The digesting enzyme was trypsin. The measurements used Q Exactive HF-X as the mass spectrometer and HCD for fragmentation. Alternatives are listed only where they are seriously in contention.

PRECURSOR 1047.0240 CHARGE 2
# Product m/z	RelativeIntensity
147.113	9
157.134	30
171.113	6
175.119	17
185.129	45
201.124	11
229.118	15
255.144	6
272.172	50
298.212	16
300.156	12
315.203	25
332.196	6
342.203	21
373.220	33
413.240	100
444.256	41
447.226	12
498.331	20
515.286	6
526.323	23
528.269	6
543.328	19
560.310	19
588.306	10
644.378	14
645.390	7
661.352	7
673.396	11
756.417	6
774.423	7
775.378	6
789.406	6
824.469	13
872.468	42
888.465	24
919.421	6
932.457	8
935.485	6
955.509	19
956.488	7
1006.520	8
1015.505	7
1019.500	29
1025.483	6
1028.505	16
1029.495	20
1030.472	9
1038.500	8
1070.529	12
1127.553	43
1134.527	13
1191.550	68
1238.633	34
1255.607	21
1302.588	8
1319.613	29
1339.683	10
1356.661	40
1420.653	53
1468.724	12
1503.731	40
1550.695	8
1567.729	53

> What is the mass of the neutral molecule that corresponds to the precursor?
First m/z − 1.00728, then × 2: 2092.033 Da.

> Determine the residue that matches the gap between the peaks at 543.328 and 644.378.
The difference is 101.050, which corresponds to threonine (T), residue mass 101.048.

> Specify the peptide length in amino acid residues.
19 residues.

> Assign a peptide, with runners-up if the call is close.
AILDIFTQGDM[+15.9949]PMTVATPR
Chance of being right: 95%
Other possibilities: AILDIFTQGDMPM[+15.9949]TVATPR [5%]
The doubt is over which residue is modified.

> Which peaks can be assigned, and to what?
- b4+, 413.240
- y11+, 1191.550
- y13+, 1420.653
- y14+, 1567.729
- y2+, 272.172
- b2+, 185.129
- y11-CH4SO+, 1127.553
- y8+, 872.468
- y4+, 444.256
- y14-CH4SO+, 1503.731
- y13-CH4SO+, 1356.661
- y3+, 373.220
- a2+, 157.134
- y12+, 1319.613
- y9+, 1019.500
- b5+, 526.323
- y12-CH4SO+, 1255.607
- ILD internal, 342.203
- a5+, 498.331
- y9-CH4SO+, 955.509
- y5+, 543.328
- y1+, 175.119
- b3+, 298.212
- LD internal, 229.118
- y6+, 644.378
- y10+, 1134.527
- y10-CH4SO+, 1070.529
- b6+, 673.396
- TV internal, 201.124
- y12-NH3+, 1302.588
- VA internal, 171.113
- y2-NH3+, 255.144

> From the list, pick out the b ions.
b2, b3, b4, b5 and b6.

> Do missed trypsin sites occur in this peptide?
No, none.

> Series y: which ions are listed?
y1, y2, y3, y4, y5, y6, y8, y9, y10, y11, y12, y13 and y14.